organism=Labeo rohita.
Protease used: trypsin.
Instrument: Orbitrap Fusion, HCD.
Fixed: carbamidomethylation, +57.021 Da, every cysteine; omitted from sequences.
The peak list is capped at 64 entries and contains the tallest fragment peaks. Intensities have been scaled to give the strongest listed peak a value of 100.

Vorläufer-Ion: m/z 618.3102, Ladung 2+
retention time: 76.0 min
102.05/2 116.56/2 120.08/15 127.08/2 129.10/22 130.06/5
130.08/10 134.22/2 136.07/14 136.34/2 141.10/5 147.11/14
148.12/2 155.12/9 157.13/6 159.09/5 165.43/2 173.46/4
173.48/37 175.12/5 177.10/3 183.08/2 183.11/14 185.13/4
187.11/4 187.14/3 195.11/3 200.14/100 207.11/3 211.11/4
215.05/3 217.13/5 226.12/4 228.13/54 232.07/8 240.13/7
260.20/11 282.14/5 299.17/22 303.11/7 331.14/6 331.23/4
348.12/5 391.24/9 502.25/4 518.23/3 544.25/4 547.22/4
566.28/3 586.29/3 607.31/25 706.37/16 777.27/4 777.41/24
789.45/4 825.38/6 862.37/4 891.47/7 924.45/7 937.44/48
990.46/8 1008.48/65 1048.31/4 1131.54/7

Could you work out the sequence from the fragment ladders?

Precursor m/z 618.3102, charge 2+, neutral mass 1234.606 Da.

y ladder (C-terminus first), start = water + proton (19.018):
y1 147.11: +128.09 = K
y2 260.20: +113.09 = L/I
y3 391.24: +131.04 = M
y5 607.31: +216.07 = a gap that fits D + T, or E + S (order open)
y6 706.37: +99.06 = V
y7 777.41: +71.04 = A
y8 937.44: +160.03 = C(+57.02)
y9 1008.48: +71.04 = A
Spacing between the final y ion and MH+: 227.13 = a gap that fits A + R, or L/I + N, or Q + V (order open)

b series from the N-terminal end, starting value H+ (1.007):
b2 228.13: +227.12 = a gap that fits A + R, or L/I + N, or Q + V (order open)
b3 299.17: +71.04 = A

Partial sequence: <227.12>ACAV<216.07>MLK. Read L as L or I.

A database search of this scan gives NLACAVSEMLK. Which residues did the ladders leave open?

NL weighs 227.127, for the gap of 227.12.
SE weighs 216.075, for the gap of 216.07.
Its calculated mass is 1234.605 Da, and the precursor gives 1234.606.

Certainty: 99%
Fragment assignments: y1 = 147.11 | y2 = 260.20 | y3 = 391.24 | y5 = 607.31 | y6 = 706.37 | y7 = 777.41 | y8 = 937.44 | y9 = 1008.48 | b2 = 228.13 | b3 = 299.17 | y1-H2O = 129.10 | y1-NH3 = 130.08 | b2-NH3 = 211.11 | b3-NH3 = 282.14 | a2 = 200.14 | internal LA-CO = 157.13 | internal LA = 185.13 | internal VS = 187.11 | internal AC = 232.07 | internal ACA = 303.11 | internal CAV = 331.14 | internal SEM = 348.12 | immonium E = 102.05 | y1 13C = 148.12